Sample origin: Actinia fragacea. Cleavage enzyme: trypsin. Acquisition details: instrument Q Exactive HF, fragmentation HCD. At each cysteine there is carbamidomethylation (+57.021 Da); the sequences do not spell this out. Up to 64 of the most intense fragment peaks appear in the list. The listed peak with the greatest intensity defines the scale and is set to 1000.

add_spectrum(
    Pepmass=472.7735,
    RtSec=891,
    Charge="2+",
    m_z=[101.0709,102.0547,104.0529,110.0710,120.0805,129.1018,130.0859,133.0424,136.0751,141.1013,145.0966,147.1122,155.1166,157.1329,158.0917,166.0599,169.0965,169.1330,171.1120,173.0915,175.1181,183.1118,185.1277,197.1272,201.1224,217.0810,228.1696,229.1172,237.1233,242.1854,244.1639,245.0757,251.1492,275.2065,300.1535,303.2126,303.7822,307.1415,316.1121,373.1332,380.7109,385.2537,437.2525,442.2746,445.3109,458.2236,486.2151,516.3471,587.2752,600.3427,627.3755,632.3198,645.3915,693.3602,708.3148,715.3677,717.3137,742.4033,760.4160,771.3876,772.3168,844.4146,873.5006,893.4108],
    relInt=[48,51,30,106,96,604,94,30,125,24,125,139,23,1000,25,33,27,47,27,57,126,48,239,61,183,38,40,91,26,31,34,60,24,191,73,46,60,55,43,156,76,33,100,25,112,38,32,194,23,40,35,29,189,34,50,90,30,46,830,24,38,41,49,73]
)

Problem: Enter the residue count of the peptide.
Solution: 9 residues.

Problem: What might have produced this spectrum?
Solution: ALDEAGIKK
Assignment confidence: near certain

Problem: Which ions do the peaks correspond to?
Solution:
imm E 102.05
y1-18 129.10
y1-17 130.09
y1 147.11
a2 157.13
int. GI 171.11
b2 185.13
int. LD-28 201.12
int. DE-28 217.08
int. LD 229.12
int. IK 242.19
int. DE 245.08
y2 275.21
b3 300.15
int. DEA 316.11
int. DEAG 373.13
y7^2 380.71
y8^2 437.25
y4 445.31
y5 516.35
y6-18 627.38
y6 645.39
y7-18 742.40
y7 760.42
y8 873.50

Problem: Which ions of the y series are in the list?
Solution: y1, y2, y4, y5, y6, y7 and y8.